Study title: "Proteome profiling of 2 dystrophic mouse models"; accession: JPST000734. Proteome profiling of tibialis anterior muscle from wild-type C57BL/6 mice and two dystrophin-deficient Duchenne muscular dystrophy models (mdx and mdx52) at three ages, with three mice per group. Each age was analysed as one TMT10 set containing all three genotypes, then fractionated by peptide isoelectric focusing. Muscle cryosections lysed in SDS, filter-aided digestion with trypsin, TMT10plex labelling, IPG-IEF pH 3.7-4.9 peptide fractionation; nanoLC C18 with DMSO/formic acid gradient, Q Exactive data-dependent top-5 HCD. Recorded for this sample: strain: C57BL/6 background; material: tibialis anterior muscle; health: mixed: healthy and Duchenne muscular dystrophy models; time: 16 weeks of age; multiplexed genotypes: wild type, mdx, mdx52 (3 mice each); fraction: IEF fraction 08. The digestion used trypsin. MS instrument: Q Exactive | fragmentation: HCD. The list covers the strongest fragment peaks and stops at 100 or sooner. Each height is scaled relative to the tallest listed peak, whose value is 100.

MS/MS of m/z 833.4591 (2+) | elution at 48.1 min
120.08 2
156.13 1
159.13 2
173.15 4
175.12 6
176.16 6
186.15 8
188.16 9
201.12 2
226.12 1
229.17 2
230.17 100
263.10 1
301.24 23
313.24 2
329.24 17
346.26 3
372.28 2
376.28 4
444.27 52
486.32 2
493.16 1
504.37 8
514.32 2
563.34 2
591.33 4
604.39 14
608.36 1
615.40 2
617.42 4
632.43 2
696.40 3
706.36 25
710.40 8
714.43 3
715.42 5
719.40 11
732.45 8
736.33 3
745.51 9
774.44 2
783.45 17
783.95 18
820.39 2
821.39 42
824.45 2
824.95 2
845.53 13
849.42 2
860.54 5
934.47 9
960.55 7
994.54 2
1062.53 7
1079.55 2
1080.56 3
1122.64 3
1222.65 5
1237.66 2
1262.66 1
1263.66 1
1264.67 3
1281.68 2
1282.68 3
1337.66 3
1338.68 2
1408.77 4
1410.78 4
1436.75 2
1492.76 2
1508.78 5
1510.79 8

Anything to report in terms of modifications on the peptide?
Yes. The peptide carries the following: a TMT 6/10/11-plex tag on the N-terminus, succinylation on K8 and a TMT 6/10/11-plex tag on K9.

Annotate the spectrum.
  120.08 immonium F
  230.17 whole tag
  263.10 int DF
  301.24 a1
  329.24 b1
  376.28 y1
  444.27 b2
  493.16 int DFDD
  563.34 a3
  591.33 b3
  604.39 y2
  706.36 b4
  714.43 y3-18
  715.42 y3-17
  732.45 y3
  821.39 b5
  824.45 prec-18^2
  824.95 prec-17^2
  845.53 y4
  934.47 b6
  960.55 y5
  1062.53 b7
  1222.65 y7

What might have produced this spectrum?
[+229.1629]-VDFDDIQK[+100.0160]K[+229.1629]
Estimated confidence: highly likely

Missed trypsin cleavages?
Count: 0.

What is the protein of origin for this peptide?
Troponin T, fast skeletal muscle (Tnnt3, Q9QZ47), residues 68 to 76.